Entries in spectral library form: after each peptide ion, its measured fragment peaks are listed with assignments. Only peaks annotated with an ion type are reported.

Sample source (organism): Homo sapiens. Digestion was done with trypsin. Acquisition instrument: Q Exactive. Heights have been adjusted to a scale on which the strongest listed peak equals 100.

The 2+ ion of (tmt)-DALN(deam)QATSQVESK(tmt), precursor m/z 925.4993
216.097 2 [int. SQ]
230.170 100 [whole tag]
244.092 4 [int. N(deam)Q]
345.196 32 [b1+]
376.275 26 [y1+]
388.239 15 [a2+]
416.233 34 [b2+]
463.307 16 [y2+]
501.322 7 [a3+]
529.318 19 [b3+]
574.338 3 [y3-H2O+]
592.349 12 [y3+]
644.344 54 [b4+]
691.416 7 [y4+]
744.404 3 [y12-H2O++]
772.401 9 [b5+]
819.474 3 [y5+]
843.438 3 [b6+]
906.508 6 [y6+]
916.494 2 [prec-H2O++]
944.482 2 [b7+]
1007.552 4 [y7+]
1078.592 5 [y8+]
1159.572 3 [b9+]
1189.624 3 [y9-NH3+]
1206.652 8 [y9+]
1321.674 4 [y10+]
Estimated confidence: 0.99

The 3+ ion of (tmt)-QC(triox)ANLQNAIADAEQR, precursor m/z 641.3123
158.092 41 [y1-NH3+]
175.118 79 [y1+]
230.169 97 [whole tag]
286.150 35 [y2-NH3+]
303.176 68 [y2+]
358.228 96 [b1+]
503.256 87 [y4+]
509.222 63 [b2+]
552.267 22 [a3+]
580.258 82 [b3+]
618.282 37 [y5+]
689.319 100 [y6+]
694.303 31 [b4+]
802.399 48 [y7+]
873.442 20 [y8+]
987.483 23 [y9+]
Estimated confidence: 0.90

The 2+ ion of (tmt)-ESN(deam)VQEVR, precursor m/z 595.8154
112.087 10 [immonium R-NH3]
158.092 27 [y1-NH3+]
175.118 79 [y1+]
228.134 10 [int. VQ]
230.169 56 [whole tag]
240.097 4 [int. QE-H2O]
257.160 13 [y2-NH3+]
258.108 8 [int. QE]
274.186 59 [y2+]
331.217 16 [a1+]
357.175 9 [int. VQE]
359.212 24 [b1+]
403.229 5 [y3+]
418.249 4 [a2+]
446.243 17 [b2+]
531.291 5 [y4+]
561.270 100 [b3+]
613.326 4 [y5-NH3+]
630.355 83 [y5+]
660.338 37 [b4+]
727.372 4 [y6-H2O+]
728.358 4 [y6-NH3+]
745.382 10 [y6+]
760.403 6 [a5+]
788.395 18 [b5+]
832.411 15 [y7+]
889.445 8 [a6+]
917.435 14 [b6+]
Estimated confidence: 0.99

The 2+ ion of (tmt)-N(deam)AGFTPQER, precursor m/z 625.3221
112.087 6 [immonium R-NH3]
120.081 11 [immonium F]
158.092 11 [y1-NH3+]
175.119 33 [y1+]
230.170 100 [whole tag]
287.134 4 [y2-NH3+]
345.196 62 [b1+]
355.160 12 [int. PQE]
416.234 6 [b2+]
473.255 12 [b3+]
512.246 18 [y4-NH3+]
529.272 15 [y4+]
592.328 16 [a4+]
620.322 19 [b4+]
693.374 8 [a5+]
703.360 8 [b5-H2O+]
721.369 14 [b5+]
905.444 50 [y8+]
Estimated confidence: 0.99

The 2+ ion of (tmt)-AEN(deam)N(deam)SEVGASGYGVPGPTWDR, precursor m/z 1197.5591
112.087 6 [immonium R-NH3]
155.081 19 [int. PG]
158.092 9 [y1-NH3+]
159.091 6 [immonium W]
175.119 51 [y1+]
230.170 80 [whole tag]
273.118 6 [y2-NH3+]
273.211 25 [a1+]
301.206 36 [b1+]
402.254 21 [a2+]
430.249 46 [b2+]
500.212 9 [int. PTWD]
545.275 100 [b3+]
654.286 16 [int. PGPTWD]
660.301 74 [b4+]
747.331 5 [b5+]
811.370 20 [y7-NH3+]
828.396 29 [y7+]
876.377 18 [b6+]
984.486 8 [y9+]
1467.639 10 [b13+]
1734.807 10 [y17+]
1735.800 15 [y17+ isotope]
Estimated confidence: 0.99